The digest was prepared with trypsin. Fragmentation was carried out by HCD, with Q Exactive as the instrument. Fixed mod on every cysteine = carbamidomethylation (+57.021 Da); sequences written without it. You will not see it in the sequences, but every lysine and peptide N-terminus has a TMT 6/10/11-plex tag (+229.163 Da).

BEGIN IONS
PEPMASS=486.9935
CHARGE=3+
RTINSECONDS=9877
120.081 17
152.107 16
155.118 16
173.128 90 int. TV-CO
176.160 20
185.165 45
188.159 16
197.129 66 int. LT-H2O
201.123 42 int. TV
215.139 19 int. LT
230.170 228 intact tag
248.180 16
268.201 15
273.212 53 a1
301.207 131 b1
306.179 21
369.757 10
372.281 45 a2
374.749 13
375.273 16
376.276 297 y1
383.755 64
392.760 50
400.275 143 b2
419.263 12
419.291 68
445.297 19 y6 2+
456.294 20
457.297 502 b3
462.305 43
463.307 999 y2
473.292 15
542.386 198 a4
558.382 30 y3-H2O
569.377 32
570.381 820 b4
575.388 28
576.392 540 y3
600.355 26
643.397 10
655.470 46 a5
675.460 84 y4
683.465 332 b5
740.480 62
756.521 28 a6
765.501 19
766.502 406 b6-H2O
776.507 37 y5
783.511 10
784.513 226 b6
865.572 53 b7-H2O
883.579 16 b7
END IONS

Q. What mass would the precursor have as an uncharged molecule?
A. Computed: 1457.959 Da. Method: (m/z − 1.00728) × 3.

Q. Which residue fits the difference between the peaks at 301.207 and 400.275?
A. The spacing of 99.068 matches valine (V), whose residue mass is 99.068.

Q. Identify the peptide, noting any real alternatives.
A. AVGLLTVISK
Posterior probability: 99%
Close rivals: none found

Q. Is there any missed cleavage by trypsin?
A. Zero missed sites.